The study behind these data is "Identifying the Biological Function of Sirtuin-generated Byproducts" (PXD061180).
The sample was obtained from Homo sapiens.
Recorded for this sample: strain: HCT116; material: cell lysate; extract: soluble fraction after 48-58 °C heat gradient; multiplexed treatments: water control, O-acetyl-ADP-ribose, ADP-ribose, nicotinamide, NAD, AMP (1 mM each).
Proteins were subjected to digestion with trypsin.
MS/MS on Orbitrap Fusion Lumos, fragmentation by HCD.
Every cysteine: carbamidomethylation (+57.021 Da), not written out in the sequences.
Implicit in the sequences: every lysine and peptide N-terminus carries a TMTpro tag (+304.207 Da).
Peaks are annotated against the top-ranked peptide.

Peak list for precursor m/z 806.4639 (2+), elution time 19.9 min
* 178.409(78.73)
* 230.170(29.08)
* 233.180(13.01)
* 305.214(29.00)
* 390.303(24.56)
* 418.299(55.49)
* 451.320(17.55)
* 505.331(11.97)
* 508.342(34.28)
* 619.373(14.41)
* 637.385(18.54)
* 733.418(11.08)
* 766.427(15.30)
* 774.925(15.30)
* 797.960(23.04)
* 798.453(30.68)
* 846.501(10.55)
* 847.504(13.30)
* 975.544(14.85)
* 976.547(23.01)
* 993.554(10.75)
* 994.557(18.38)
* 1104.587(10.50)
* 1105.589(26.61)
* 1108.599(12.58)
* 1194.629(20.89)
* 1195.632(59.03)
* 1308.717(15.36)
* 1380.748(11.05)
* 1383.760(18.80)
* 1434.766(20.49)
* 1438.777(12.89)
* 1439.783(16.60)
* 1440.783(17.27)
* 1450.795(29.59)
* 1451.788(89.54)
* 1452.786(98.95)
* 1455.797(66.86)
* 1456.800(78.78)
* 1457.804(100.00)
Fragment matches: 305.214 -> tag ion, 390.303 -> a1, 418.299 -> b1, 451.320 -> y1, 505.331 -> b2, 508.342 -> y2, 619.373 -> b3, 637.385 -> y3, 733.418 -> b5, 766.427 -> y4, 846.501 -> b6, 975.544 -> b7, 993.554 -> y7, 1104.587 -> b8, 1194.629 -> y9
Proposed peptides:
1) ISNGGLEEGK (0.99)
Bonds covered: 8 of 9; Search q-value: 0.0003; From protein: Ubiquitin-like modifier-activating enzyme 5 (UBA5, Q9GZZ9); Neutral mass: 1610.913 Da; Order taken from the database: none